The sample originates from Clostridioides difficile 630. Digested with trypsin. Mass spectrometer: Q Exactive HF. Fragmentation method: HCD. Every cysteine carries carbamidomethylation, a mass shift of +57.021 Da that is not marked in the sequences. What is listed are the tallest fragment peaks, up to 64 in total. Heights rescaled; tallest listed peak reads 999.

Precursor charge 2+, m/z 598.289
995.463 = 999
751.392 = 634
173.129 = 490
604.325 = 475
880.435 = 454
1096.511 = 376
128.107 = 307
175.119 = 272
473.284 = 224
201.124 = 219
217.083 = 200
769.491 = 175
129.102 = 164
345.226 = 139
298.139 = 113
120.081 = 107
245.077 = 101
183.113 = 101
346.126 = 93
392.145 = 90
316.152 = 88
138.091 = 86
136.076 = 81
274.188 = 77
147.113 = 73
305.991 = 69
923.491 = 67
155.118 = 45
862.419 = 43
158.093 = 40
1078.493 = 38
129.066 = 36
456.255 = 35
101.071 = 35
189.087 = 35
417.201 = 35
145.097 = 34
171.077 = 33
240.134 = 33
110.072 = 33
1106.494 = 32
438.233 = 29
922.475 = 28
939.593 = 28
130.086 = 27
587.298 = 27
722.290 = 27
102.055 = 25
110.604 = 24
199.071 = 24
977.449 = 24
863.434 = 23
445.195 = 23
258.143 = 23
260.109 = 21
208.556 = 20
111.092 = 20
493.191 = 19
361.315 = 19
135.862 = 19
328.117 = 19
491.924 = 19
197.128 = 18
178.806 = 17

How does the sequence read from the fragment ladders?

The neutral mass is 1194.563 Da for the 2+ precursor at m/z 598.289.

Here is the y series, read from the C-terminus and starting from water plus a proton (19.018):
y1 175.119: +156.101 = R
y2 274.188: +99.069 = V
y3 345.226: +71.038 = A
y4 473.284: +128.058 = Q
y5 604.325: +131.041 = M
y6 751.392: +147.067 = F
y7 880.435: +129.043 = E
y8 995.463: +115.028 = D
y9 1096.511: +101.048 = T
End of the y ladder to MH+: 99.06 = V

Starting from a proton (1.007), the b series reads from the N-terminus:
b2 201.124: +200.117 = a gap that could be L/I + S, or T + V
b3 316.152: +115.028 = D
b4 445.195: +129.043 = E

The spectrum matches VTDEFMQAVR, whose calculated mass is 1194.570 Da.

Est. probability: 90%
Ion assignments: y8 995.46, y6 751.39, a2 173.13, y5 604.33, y7 880.44, y9 1096.51, y1 175.12, y4 473.28, b2 201.12, int TD 217.08, y3 345.23, b3-H2O 298.14, imm(F) 120.08, int DE 245.08, b2-H2O 183.11, int TDE 346.13, int DEF 392.15, b3 316.15, y2 274.19, y7-H2O 862.42, y1-NH3 158.09, y9-H2O 1078.49, y4-NH3 456.26, imm(Q) 101.07, int TD-CO 189.09, a4 417.20, y5-NH3 587.30, imm(E) 102.06, int TD-H2O 199.07, y8-H2O 977.45, b4 445.20, int MQ 260.11, int TDEF 493.19, int TDE-H2O 328.12